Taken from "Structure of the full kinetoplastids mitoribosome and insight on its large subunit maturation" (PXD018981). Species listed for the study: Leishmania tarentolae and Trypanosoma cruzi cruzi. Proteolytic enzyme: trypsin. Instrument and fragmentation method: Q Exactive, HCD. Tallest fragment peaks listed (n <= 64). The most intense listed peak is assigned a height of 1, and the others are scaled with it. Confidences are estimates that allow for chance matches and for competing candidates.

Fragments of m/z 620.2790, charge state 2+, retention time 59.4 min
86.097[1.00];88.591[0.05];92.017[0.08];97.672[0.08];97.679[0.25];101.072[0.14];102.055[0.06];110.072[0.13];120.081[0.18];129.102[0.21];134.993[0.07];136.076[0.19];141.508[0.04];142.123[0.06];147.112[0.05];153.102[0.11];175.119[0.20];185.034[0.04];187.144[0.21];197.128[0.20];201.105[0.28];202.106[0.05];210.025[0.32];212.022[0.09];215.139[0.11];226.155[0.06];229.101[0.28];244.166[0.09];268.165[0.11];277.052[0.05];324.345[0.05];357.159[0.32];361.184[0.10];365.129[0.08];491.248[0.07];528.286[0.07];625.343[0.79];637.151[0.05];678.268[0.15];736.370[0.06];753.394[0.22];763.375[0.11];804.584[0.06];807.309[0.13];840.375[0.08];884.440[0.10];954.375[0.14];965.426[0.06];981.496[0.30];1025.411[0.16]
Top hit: LTAFESDDGER
Probability correct: 0.99
PTMs: none
Formula: C51H78N14O22
Calculated mass: 1238.5415 Da
Intensity explained: 35%
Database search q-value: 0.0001
Protein's organism: Leishmania tarentolae
Stretches of unproven order: L1-T2, S6-D8, G9-E10
Ions assigned:
mz,ion
86.097,imm(L/I)
187.144,a2
175.119,y1
197.128,b2-H2O
120.081,imm(F)
1025.411,y9
678.268,y6
954.375,y8
807.309,y7
268.165,b3-H2O
215.139,b2
361.184,y3
102.055,imm(E)
Looks chimeric with: SGIPMQPPQQR [z=2] - y4 528.286, y5 625.343, y6 753.394, y7 884.440, y8 981.496